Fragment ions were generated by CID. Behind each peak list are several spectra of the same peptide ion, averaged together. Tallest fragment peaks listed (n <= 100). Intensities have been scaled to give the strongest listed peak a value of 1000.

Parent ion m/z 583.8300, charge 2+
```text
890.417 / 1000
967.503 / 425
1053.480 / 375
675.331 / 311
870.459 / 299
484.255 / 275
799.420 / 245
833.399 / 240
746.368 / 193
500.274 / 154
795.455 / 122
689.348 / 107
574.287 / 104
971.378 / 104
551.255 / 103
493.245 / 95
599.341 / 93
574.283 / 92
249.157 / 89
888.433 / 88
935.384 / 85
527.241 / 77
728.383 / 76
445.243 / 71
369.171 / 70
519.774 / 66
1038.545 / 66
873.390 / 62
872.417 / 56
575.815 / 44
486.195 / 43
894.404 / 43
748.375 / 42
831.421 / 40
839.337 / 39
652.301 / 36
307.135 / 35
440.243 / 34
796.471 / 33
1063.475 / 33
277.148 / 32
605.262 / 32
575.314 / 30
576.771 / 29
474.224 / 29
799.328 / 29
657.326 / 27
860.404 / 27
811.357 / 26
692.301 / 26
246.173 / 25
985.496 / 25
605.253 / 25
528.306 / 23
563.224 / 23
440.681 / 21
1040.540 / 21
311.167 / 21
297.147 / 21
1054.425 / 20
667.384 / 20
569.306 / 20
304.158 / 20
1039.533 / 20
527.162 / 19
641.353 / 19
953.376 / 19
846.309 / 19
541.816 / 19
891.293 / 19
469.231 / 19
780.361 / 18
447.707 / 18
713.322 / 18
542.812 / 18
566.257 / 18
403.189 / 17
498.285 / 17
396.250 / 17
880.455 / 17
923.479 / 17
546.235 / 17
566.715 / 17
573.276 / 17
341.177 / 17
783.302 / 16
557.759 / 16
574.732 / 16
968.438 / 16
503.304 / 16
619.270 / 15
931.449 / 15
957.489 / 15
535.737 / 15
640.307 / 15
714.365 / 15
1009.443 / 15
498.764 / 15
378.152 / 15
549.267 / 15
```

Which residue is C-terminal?
Arginine [R].

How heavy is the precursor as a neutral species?
1165.645 Da, where the mass equals 2 times (m/z − 1.00728).

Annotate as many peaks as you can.
304.158: y2, 311.167: int APAA, 369.171: int PAAE, 484.255: y9²⁺, 500.274: y4, 519.774: y10²⁺, 575.314: precursor-NH3²⁺, 599.341: y5, 728.383: y6, 799.420: y7, 870.459: y8, 967.503: y9, 1038.545: y10, 1039.533: y10 M+1, 1040.540: y10 M+2

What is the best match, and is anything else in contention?
KAPAAEVPVER
Conf.: 99%

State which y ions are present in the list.
y2, y4, y5, y6, y7, y8, y9 and y10.

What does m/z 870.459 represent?
m/z 870.459 represents y8, namely the last 8 residues (AAEVPVER), charge 1+.